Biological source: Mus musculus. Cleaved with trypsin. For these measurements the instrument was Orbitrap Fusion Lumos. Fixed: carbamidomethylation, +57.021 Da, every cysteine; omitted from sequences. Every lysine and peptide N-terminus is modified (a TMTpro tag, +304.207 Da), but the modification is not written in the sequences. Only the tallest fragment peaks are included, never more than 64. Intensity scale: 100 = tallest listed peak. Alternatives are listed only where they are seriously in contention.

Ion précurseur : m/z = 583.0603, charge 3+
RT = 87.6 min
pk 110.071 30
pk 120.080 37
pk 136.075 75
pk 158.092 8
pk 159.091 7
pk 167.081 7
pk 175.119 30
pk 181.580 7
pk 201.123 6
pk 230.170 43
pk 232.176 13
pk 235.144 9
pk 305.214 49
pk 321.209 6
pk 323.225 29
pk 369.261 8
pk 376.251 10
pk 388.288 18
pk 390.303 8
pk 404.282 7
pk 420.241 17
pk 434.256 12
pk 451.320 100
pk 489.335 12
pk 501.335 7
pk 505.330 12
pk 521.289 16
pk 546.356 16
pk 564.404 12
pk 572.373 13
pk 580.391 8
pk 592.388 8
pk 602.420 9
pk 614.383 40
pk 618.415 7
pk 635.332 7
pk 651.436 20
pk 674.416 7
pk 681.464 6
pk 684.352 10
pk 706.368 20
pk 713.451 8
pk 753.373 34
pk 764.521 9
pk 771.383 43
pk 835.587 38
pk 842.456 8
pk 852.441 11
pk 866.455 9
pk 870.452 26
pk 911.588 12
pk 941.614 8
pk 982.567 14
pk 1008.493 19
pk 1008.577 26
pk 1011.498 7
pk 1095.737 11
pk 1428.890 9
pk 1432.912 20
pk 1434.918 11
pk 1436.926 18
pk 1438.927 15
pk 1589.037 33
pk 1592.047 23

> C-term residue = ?
It is lysine (K).

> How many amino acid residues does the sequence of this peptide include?
Residues: 7.

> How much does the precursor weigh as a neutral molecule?
1746.159 Da, i.e. (m/z − 1.00728) × 3.

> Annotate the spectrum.
y1 at 451.320 | y2 at 564.404 | y3 at 651.436 | y4 at 764.521 | y5 at 911.588 | b1 2+ at 369.261 | b5 2+ at 592.388 | immonium F at 120.080 | tag ion at 305.214

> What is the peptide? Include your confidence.
KVFLSIK
ID confidence: secure

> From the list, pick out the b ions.
b1 and b5.

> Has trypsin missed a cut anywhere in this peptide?
Missed sites: 1, after K1.

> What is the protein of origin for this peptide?
Pescadillo homolog (Pes1, Q9EQ61), residues 180 to 186.

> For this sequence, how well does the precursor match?
The theoretical m/z is 583.0602, which gives an error of +0.1 ppm.